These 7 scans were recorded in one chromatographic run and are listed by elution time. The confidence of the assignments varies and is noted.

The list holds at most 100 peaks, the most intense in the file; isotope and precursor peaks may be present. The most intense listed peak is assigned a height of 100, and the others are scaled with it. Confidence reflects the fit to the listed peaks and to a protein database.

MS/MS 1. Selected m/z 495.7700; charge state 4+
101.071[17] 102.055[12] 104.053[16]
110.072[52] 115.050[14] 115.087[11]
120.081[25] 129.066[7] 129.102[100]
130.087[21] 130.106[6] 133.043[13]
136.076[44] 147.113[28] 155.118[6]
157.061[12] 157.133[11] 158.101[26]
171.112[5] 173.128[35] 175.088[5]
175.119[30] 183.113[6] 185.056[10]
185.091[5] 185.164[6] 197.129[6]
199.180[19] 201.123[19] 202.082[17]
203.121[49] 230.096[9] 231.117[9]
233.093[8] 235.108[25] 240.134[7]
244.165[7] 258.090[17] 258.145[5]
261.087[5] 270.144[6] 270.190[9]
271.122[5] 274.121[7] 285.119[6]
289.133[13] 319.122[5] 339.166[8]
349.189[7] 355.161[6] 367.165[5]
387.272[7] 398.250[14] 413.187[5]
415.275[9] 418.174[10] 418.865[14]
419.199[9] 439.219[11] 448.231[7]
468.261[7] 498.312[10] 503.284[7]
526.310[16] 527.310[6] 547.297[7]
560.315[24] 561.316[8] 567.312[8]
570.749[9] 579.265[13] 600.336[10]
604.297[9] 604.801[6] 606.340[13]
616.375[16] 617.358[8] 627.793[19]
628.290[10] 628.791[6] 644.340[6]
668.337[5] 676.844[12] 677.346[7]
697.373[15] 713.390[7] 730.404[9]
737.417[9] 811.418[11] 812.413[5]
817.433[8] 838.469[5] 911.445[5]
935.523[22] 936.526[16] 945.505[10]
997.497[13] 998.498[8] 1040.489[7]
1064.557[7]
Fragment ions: y1-H2O 129.102, Y immonium 136.076, y1 147.113, y8 935.523, y1-NH3 130.087, b2 202.082, y8 iso1 936.526, C(cam) immonium 133.043, y11^2 676.844, E immonium 102.055, y3 439.219, b2-NH3 185.056, y6 737.417, y4 567.312, y9 1064.557, y8^2 468.261, y11^2 iso1 677.346, y1-H2O iso1 130.106, b3-H2O 285.119, y11-NH3^2 668.337, y7 838.469, y2-H2O 258.145
Candidate sequences:
  SNTVLIC[Carbamidomethyl]KEPTGLKYEK (confidence 99%)
Monoisotopic mass: 1979.0398 Da; Error: +5.6 ppm; Organism: Homo sapiens; Neutral mass: 1979.051 Da

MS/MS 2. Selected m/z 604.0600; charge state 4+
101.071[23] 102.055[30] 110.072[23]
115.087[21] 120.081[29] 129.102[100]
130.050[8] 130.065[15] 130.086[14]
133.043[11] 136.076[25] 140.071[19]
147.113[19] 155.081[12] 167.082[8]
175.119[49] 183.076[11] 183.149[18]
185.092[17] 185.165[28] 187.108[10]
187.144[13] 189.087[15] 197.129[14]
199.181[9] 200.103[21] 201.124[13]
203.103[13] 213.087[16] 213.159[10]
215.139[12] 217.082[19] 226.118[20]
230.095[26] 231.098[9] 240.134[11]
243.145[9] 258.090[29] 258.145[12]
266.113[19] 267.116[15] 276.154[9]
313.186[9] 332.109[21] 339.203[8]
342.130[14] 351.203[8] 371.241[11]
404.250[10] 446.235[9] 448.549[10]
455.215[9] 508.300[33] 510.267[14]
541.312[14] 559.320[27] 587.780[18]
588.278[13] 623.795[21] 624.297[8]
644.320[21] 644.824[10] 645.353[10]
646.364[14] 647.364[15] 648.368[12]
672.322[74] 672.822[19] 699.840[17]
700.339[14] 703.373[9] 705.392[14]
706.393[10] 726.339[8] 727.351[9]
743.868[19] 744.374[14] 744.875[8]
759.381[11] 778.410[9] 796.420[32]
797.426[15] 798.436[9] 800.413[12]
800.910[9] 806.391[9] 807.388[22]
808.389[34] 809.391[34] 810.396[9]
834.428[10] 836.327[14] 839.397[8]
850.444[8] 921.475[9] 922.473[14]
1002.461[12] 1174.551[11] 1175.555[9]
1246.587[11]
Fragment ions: y1-H2O 129.102, b7-H2O 796.420, a1 102.055, H immonium 110.072, Q immonium 101.071, y10^2 644.320, y12^2 743.868, y1 147.113, y9^2 587.780, y11-NH3^2 699.840, b2-H2O 213.087, b7-H2O iso1 797.426, y4 541.312, y1-NH3 130.086, y11-NH3^2 iso1 700.339, y12^2 iso1 744.374, b3-H2O 342.130, a2 203.103, y9^2 iso1 588.278, y2-H2O 258.145, y13^2 800.413, y9 1174.551, C(cam) immonium 133.043, y10^2 iso1 644.824, y3 404.250, b7-H2O iso2 798.436, y13^2 iso1 800.910, y9 iso1 1175.555, b4-H2O 455.215, y2 276.154, internal IAQ 313.186, y12^2 iso2 744.875
Candidate sequences:
  ETELNKVIAQLSEC[Carbamidomethyl]EKHKEK (confidence 90%)
Monoisotopic mass: 2412.2319 Da; Error: -8.7 ppm; Organism: Homo sapiens; Neutral mass: 2412.211 Da

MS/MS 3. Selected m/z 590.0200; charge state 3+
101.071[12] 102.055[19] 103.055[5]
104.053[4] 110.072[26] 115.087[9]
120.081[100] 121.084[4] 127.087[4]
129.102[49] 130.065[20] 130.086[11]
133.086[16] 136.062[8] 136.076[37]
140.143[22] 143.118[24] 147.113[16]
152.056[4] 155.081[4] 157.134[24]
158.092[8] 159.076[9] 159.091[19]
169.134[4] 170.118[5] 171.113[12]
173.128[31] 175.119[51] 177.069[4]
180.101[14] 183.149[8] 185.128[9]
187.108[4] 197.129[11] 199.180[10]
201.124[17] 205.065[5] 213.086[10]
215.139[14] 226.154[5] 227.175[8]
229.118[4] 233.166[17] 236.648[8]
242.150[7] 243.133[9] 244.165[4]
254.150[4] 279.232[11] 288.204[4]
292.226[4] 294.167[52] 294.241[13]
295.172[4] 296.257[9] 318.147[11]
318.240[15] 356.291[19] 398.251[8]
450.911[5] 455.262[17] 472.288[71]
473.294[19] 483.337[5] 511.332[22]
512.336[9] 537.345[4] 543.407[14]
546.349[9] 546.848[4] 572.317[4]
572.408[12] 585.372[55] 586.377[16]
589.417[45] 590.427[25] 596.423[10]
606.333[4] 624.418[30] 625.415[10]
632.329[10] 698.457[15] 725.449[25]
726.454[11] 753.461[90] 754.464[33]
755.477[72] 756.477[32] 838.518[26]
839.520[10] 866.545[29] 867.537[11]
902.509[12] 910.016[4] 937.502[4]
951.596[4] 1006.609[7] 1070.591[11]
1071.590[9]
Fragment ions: b6 753.461, y7 755.477, y4 472.288, y5 585.372, y1 175.119, b6 iso1 754.464, y7 iso1 756.477, b5 624.418, b7 866.545, y8-CH4SO 838.518, b4 511.332, E immonium 102.055, y4 iso1 473.294, y4-NH3 455.262, y5 iso1 586.377, y6 698.457, y8 902.509, Q immonium 101.071, b9 1070.591, internal LM[Oxidation]G 318.147, a5 596.423, y8-CH4SO iso1 839.520, b9 iso1 1071.590, b4 iso1 512.336, b3 398.251, y1-NH3 158.092, y4^2 236.648, b9-CH4SO 1006.609, a4 483.337, y9-CH4SO 951.596, M immonium 104.053
Candidate sequences:
  RQLLLELM[Oxidation]GILPTVR (confidence 99%)
Monoisotopic mass: 1767.0441 Da; Error: -3.3 ppm; Organism: Homo sapiens; Neutral mass: 1767.038 Da

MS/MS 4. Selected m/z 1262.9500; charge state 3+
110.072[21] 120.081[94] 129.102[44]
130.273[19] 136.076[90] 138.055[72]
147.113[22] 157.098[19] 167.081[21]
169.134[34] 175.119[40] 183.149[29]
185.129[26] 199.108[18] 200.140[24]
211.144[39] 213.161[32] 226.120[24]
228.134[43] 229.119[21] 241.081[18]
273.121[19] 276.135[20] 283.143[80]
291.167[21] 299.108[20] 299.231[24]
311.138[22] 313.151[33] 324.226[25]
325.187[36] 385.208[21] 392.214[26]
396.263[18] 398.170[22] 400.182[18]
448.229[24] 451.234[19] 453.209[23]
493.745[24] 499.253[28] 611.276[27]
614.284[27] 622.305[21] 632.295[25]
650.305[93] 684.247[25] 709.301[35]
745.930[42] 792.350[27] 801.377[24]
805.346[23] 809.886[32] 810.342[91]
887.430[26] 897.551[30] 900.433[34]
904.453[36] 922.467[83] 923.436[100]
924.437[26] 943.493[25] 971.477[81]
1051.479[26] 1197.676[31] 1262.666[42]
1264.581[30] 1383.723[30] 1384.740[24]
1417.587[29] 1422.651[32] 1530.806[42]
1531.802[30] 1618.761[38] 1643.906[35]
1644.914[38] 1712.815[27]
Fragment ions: y10 923.436, F immonium 120.081, y8 650.305, y9 810.342, Y immonium 136.076, b8 922.467, a2 283.143, y1-H2O 129.102, internal VQ 228.134, internal PI 211.144, y18 1618.761, internal NPI 325.187, b8-H2O 904.453, y18^2 809.886, y16 1422.651, y14 1264.581, internal PI-CO 183.149, b7-NH3 792.350, internal AI 185.129, y4 392.214, y11 1051.479, y10 iso1 924.437, internal PII 324.226, y8-H2O 632.295, internal QP 226.120, y18-NH3^2 801.377, internal VQ-CO 200.140, y10-H2O^2 453.209, b3 398.170, y1 147.113, b2 311.138, y3 291.167, internal FQ 276.135, internal GTGG 273.121, internal VG 157.098
Candidate sequences:
  YFSSNPIIPSQ[Deamidated]SAASSAIAFQPVGTGGVQLC[Carbamidomethyl]GGGSTGSK (confidence 35%)
  YFSSNPIIPSQSAASSAIAFQ[Deamidated]PVGTGGVQLC[Carbamidomethyl]GGGSTGSK (confidence 35%)
  YFSSNPIIPSQSAASSAIAFQPVGTGGVQLC[Carbamidomethyl]GGGSTGSK at M+1 (confidence 15%)
Organism: Homo sapiens; Neutral mass: 3785.828 Da

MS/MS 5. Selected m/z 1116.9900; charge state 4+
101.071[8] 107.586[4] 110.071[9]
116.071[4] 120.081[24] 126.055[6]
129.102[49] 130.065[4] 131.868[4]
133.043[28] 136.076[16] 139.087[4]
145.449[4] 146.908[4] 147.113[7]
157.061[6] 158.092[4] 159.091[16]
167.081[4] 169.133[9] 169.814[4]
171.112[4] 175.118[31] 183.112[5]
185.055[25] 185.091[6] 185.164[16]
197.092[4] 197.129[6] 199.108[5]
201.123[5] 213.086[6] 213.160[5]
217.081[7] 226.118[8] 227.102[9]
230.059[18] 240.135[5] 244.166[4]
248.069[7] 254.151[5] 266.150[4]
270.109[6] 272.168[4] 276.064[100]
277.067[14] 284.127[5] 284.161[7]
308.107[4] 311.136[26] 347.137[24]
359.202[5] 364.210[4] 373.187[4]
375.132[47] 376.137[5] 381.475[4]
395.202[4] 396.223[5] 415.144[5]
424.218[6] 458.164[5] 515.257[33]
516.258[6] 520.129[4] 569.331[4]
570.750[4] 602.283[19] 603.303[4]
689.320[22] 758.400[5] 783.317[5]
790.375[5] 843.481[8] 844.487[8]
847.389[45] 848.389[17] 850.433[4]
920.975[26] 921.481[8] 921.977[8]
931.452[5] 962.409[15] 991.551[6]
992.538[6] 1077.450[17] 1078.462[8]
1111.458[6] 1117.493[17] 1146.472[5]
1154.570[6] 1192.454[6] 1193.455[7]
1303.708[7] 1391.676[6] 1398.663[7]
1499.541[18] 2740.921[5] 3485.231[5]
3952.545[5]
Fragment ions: b2 276.064, b3 375.132, y8 847.389, y4 515.257, y1 175.118, a1 133.043, F immonium 120.081, a3 347.137, y6 689.320, y5 602.283, y13 1499.541, y10 1077.450, y8 iso1 848.389, W immonium 159.091, Y immonium 136.076, y9 962.409, b2 iso1 277.067, internal PQ 226.118, Q immonium 101.071, y10 iso1 1078.462, y11 iso1 1193.455, a2 248.069, internal TD 217.081, y11 1192.454, internal SP 185.091, y4 iso1 516.258, internal VT 201.123, b4-H2O 458.164, y7 790.375, internal VT-H2O 183.112, b3 iso1 376.137, internal VA 171.112, y1-NH3 158.092, internal SP-H2O 167.081, internal C[Carbamidomethyl]F 308.107
Candidate sequences:
  C[Carbamidomethyl]DVTDN[Deamidated]QSEVADKTEDYLWLKLNQVC[Carbamidomethyl]FDDDGTSSPQDR (confidence 25%)
  C[Carbamidomethyl]DVTDNQSEVADKTEDYLWLKLN[Deamidated]QVC[Carbamidomethyl]FDDDGTSSPQDR (confidence 25%)
  C[Carbamidomethyl]DVTDNQSEVADKTEDYLWLKLNQ[Deamidated]VC[Carbamidomethyl]FDDDGTSSPQDR (confidence 15%)
  C[Carbamidomethyl]DVTDNQ[Deamidated]SEVADKTEDYLWLKLNQVC[Carbamidomethyl]FDDDGTSSPQDR (confidence 15%)
  anything else (confidence 20%)
The fragments leave the site open.
Neutral mass: 4463.931 Da

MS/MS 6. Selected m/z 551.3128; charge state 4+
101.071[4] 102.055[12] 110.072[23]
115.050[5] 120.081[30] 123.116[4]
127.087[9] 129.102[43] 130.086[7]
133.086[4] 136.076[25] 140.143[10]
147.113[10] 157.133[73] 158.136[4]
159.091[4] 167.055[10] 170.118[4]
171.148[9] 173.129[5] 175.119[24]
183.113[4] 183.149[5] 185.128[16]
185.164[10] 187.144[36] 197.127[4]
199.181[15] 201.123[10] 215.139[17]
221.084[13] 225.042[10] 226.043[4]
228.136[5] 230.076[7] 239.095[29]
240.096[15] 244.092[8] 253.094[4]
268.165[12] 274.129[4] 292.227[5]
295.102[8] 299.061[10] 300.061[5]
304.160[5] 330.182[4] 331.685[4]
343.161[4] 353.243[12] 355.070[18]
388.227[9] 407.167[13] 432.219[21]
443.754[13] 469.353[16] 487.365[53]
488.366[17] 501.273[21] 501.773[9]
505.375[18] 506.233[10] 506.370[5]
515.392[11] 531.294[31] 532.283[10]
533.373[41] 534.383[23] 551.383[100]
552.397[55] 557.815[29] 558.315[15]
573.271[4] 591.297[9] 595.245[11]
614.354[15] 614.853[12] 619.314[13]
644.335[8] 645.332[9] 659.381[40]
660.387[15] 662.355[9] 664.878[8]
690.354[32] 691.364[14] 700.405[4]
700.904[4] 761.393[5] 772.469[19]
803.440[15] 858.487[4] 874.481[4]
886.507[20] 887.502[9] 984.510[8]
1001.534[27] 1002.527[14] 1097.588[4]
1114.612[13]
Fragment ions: a2 157.133, y5 659.381, b7 690.354, y4 531.294, y9^2 557.815, y8 1001.534, y1 175.119, H immonium 110.072, y8^2 501.273, y3 432.219, y7 886.507, y6 772.469, b2 185.128, y9^2 iso1 558.315, b8 803.440, y5 iso1 660.387, y10^2 614.354, internal GPHD 407.167, y9 1114.612, y7^2 443.754, E immonium 102.055, internal IGP 268.165, y10^2 iso1 614.853, b6 591.297, y8^2 iso1 501.773, y8-NH3 984.510, y11^2 664.878, y2 304.160, b9 874.481, y12^2 700.405, y12^2 iso1 700.904, internal LN[Deamidated]N 343.161, a2 iso1 158.136, y9-NH3 1097.588, Q immonium 101.071, b6-H2O 573.271
Candidate sequences:
  AIGPHDVLATLLN[Deamidated]NLKVQER (confidence 98%)
Monoisotopic mass: 2201.2168 Da; Error: +2.4 ppm; Organism: Homo sapiens; Neutral mass: 2201.222 Da

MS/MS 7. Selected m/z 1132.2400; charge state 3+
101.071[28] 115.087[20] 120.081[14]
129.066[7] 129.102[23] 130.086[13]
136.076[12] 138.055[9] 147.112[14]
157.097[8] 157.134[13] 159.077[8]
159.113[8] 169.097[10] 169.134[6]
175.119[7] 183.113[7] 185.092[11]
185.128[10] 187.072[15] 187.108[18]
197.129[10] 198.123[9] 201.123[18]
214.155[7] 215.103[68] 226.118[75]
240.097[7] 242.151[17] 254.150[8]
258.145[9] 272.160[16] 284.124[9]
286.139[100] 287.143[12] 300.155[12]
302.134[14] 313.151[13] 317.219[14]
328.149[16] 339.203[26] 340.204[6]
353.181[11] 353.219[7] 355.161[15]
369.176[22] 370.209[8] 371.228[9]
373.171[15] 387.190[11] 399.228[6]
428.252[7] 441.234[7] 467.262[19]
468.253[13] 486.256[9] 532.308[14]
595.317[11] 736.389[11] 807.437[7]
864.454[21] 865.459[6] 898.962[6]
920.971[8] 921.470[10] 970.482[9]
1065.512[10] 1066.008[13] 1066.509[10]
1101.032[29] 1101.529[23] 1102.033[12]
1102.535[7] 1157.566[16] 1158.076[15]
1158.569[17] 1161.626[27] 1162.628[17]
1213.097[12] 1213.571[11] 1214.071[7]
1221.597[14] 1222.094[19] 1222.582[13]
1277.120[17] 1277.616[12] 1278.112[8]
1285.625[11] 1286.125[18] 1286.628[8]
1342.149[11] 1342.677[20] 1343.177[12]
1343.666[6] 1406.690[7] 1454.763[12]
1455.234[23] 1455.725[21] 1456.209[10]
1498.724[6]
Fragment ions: b3 286.139, internal PQ 226.118, b2 215.103, y20^2 1101.032, Q immonium 101.071, y12 1161.626, internal PQL 339.203, y20^2 iso1 1101.529, y1-H2O 129.102, y9 864.454, y22^2 iso1 1222.094, internal PQLQ 467.262, a2 187.108, internal LS 201.123, y23^2 iso1 1286.125, y23-NH3^2 1277.120, y21^2 iso2 1158.569, y12 iso1 1162.628, internal QL 242.151, y21^2 1157.566, internal ALS 272.160, y21^2 iso1 1158.076, internal DA 187.072, y3 317.219, y1 147.112, F immonium 120.081, y5 532.308, y22^2 1221.597, y19^2 iso1 1066.008, internal AL-CO 157.134, y1-NH3 130.086, internal SPQ 313.151, internal DAL 300.155, y22-NH3^2 1213.097, y20^2 iso2 1102.033, y23-NH3^2 iso1 1277.616, b3 iso1 287.143, Y immonium 136.076, y7 736.389, internal DALS 387.190, y23^2 1285.625, internal PQLQQ 595.317, y24^2 1342.149, internal SP 185.092, internal AL 185.128, y17^2 iso1 921.470, y19^2 1065.512, y19^2 iso2 1066.509, a4 371.228, b5 486.256, a3 258.145, internal PQ-CO 198.123, y23^2 iso2 1286.628, internal ALS-H2O 254.150, y17^2 920.971, internal DA-CO 159.077, internal SP-CO 157.097, internal QLQ 370.209, y23-NH3^2 iso2 1278.112, y3^2 159.113, internal GA 129.066, internal QL-CO 214.155, b13-H2O 1406.690, y20^2 iso3 1102.535, y4-NH3 428.252, internal LS-H2O 183.113, y8 807.437, y9 iso1 865.459, internal PQL iso1 340.204, b4 399.228
Candidate sequences:
  VDALSPQLQQLAC[Carbamidomethyl]EC[Carbamidomethyl]YSRLPSLGAGFSQGLK at M+1 (confidence 60%)
  VDALSPQ[Deamidated]LQQLAC[Carbamidomethyl]EC[Carbamidomethyl]YSRLPSLGAGFSQGLK (confidence 25%)
  anything else (confidence 15%)
Organism: Homo sapiens; Neutral mass: 3393.698 Da (M+1 peak)

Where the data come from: Organism: Homo sapiens. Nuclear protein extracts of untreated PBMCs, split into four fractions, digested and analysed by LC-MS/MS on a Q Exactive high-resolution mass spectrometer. Recorded for this sample: material: peripheral blood mononuclear cells; treatment: untreated control; extract: nuclear proteins; method: Q Exactive LC-MS/MS. Digested with trypsin. Tandem mass spectra were obtained by HCD.